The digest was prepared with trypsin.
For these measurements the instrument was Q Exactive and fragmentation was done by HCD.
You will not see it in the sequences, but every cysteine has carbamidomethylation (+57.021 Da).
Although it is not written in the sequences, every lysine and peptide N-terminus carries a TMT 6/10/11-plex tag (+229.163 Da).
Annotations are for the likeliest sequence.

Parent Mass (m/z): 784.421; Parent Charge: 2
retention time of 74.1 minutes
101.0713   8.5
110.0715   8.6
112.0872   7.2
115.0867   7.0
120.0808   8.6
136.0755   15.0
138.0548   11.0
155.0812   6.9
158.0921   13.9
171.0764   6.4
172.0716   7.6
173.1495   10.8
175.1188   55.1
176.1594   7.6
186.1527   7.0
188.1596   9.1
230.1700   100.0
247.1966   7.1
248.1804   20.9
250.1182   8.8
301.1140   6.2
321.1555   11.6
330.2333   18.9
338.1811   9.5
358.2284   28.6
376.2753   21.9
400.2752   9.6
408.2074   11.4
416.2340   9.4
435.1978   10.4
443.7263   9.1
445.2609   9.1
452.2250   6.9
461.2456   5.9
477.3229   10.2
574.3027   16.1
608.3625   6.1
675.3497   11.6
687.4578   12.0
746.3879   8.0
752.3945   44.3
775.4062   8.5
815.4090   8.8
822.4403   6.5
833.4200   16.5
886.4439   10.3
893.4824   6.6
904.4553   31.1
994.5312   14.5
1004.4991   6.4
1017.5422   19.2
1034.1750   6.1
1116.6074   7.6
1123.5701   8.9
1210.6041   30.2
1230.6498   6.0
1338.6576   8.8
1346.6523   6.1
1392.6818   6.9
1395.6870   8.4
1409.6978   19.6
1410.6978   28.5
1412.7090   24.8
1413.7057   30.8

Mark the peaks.
y1 +R at 175.12, y2 +Y at 338.18, y3 +N at 452.23, y7 at 822.44, y8 +A at 893.48, y9 +T at 994.53, y10 +E at 1123.57, y11 +S at 1210.60, b1 +Q at 358.23, b2 +S at 445.26, b3 +E at 574.30, b4 +T at 675.35, b5 +A at 746.39, b6 +S at 833.42, b7 +A at 904.46, b8 +L at 1017.54, b9 +V at 1116.61, b10 +N at 1230.65, y1-NH3 at 158.09, y2-NH3 at 321.16, y3-NH3 at 435.20, b6-H2O at 815.41, b7-H2O at 886.44, a1 at 330.23, p-H2O 2+ at 775.41, imm(Q) at 101.07, imm(R-NH3) at 112.09, imm(Y) at 136.08, tag ion at 230.17

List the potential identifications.
1) QSETASALVNYR [90%]

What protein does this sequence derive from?
Intersectin-2 (Itsn2, Q9Z0R6), residues 713 to 724; it is shared, with other genes numbering 1.

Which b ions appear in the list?
b1, b2, b3, b4, b5, b6, b7, b8, b9 and b10.

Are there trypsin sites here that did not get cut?
Count: 0.

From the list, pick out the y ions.
y1, y2, y3, y7, y8, y9, y10 and y11.